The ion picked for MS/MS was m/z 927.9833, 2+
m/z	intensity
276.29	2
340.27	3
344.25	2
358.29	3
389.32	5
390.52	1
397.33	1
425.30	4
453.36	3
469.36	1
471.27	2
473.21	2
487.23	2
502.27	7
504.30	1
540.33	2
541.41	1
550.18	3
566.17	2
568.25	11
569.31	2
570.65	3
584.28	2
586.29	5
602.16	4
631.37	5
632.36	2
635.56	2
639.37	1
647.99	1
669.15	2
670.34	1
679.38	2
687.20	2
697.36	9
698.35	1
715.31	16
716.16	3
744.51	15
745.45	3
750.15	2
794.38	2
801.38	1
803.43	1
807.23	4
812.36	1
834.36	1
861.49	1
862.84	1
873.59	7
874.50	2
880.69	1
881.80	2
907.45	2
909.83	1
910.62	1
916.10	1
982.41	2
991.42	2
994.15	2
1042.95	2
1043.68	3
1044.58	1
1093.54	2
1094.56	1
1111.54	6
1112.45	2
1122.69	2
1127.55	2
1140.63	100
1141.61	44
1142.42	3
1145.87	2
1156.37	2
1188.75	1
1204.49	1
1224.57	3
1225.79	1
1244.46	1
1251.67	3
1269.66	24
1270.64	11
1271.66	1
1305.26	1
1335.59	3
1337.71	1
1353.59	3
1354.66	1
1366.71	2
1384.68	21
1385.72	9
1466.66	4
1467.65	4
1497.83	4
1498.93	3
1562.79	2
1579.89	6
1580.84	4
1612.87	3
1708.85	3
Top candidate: ELDLDEPLGELELIEK (near certain)
Modified residues: none; Precursor mass error: +0.6 ppm; Intensity explained: 79%; Bond coverage: 13 of 15; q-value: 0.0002; From protein: glycine dehydrogenase (aminomethyl-transferring) (CGI_10021361, K1RG52); Location: 120-135; Stretches of unproven order: E1-L2, L8-G9
Ion assignments: [(340.27, "b3-H2O"), (358.29, "b3"), (389.32, "y3"), (453.36, "b4-H2O"), (502.27, "y4"), (568.25, "b5-H2O"), (569.31, "b5-H2O isotope"), (586.29, "b5"), (631.37, "y5"), (632.36, "y5 isotope"), (697.36, "b6-H2O"), (698.35, "b6-H2O isotope"), (715.31, "b6"), (716.16, "b6 isotope"), (744.51, "y6"), (745.45, "y6 isotope"), (873.59, "y7"), (874.50, "y7 isotope"), (1043.68, "y9"), (1044.58, "y9 isotope"), (1111.54, "b10"), (1112.45, "b10 isotope"), (1140.63, "y10"), (1141.61, "y10 isotope"), (1224.57, "b11"), (1251.67, "y11-H2O"), (1269.66, "y11"), (1270.64, "y11 isotope"), (1335.59, "b12-H2O"), (1353.59, "b12"), (1354.66, "b12 isotope"), (1366.71, "y12-H2O"), (1384.68, "y12"), (1385.72, "y12 isotope"), (1466.66, "b13"), (1467.65, "b13 isotope"), (1497.83, "y13"), (1498.93, "y13 isotope"), (1562.79, "b14-NH3"), (1579.89, "b14"), (1580.84, "b14 isotope"), (1612.87, "y14"), (1708.85, "b15")]

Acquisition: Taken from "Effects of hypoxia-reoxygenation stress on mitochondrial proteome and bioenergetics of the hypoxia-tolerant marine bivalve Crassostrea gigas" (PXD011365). Derived from Magallana gigas. Experimental condition: material: gill mitochondria; extract: phosphoprotein-enriched mitochondrial proteins. The enzyme used for digestion was trypsin. Fragment tolerance: 0.5 m/z.